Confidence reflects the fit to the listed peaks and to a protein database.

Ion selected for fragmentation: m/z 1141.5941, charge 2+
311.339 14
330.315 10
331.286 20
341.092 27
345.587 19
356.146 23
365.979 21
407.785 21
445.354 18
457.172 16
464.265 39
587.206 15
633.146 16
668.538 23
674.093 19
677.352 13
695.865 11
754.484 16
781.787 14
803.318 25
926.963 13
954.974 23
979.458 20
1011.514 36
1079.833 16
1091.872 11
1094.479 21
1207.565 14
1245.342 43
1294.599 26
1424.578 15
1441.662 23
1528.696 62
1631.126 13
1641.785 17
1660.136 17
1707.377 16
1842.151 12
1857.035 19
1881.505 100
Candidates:
1. FILGPLLSFSLDSETQ(deam)SQ(deam)LGK (80%)
Ions assigned:
  754.48 b7
  954.97 y18^2
  979.46 y9
  1011.51 y19^2
  1094.48 y10
  1207.57 y11
  1294.60 y12
  1441.66 y13
  1528.70 y14
  1641.79 y15

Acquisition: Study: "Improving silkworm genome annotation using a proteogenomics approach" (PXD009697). The sample was prepared from Bombyx mori. Protease for the digest: trypsin. Source instrument: LTQ Orbitrap.